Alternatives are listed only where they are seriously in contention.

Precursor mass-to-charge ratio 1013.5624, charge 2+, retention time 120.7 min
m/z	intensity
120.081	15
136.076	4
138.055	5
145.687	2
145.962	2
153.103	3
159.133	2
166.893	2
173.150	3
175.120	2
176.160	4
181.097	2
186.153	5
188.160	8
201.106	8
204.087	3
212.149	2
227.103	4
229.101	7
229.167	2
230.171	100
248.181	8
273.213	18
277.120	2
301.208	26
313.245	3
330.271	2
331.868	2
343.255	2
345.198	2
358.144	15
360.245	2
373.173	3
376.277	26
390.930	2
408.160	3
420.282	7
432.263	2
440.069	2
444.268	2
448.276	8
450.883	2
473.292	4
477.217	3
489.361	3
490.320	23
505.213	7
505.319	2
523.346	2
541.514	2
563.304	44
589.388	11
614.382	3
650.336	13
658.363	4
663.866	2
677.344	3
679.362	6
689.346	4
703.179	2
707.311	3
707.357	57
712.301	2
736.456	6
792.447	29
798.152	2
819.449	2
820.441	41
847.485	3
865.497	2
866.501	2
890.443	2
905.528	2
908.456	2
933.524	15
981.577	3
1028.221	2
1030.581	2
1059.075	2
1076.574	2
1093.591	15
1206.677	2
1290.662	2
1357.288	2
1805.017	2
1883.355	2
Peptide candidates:
- [TMT6plex]-AFDSGIIPMEFVNK[TMT6plex] [0.99]
Modified residues: a TMT 6/10/11-plex tag on the N-terminus and a TMT 6/10/11-plex tag on K14
Elemental formula: C88[13C]8H150N18[15N]2O25S
Theoretical neutral mass: 2025.1011 Da
Error: +4.5 ppm
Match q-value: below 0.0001
Protein match: ATP-citrate synthase (Acly, Q91V92)
Location: 939-952
Neutral mass: 2025.110 Da
Residues the ladder does not order: none
Interpreted peaks: 230.171: whole tag, 707.357: b5, 563.304: b3, 820.441: b6, 792.447: a6, 376.277: y1, 301.208: b1, 490.320: y2, 273.213: a1, 1093.591: y7, 120.081: imm F, 358.144: PME internal, 933.524: b7, 650.336: b4, 589.388: y3, 201.106: PM-CO internal, 448.276: b2, 229.101: PM internal, 420.282: a2, 505.213: PMEF internal, 736.456: y4, 679.362: a5, 689.346: b5-H2O, 473.292: y2-NH3, 408.160: MEF internal, 373.173: DSGI internal, 847.485: y5-H2O, 905.528: a7, 1290.662: b10, 1076.574: y7-NH3, 277.120: EF internal, 866.501: y5 iso1, 865.497: y5, 1030.581: b8, 1206.677: y8

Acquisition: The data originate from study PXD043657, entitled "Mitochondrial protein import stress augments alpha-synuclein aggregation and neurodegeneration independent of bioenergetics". Sample species: Mus musculus. Experimental condition: material: spinal cord, Triton X-100 insoluble fraction; extract: 0.5% Triton X-100 insoluble fraction. The protein sample was treated with trypsin for digestion. Instrument of acquisition: Orbitrap Fusion Lumos.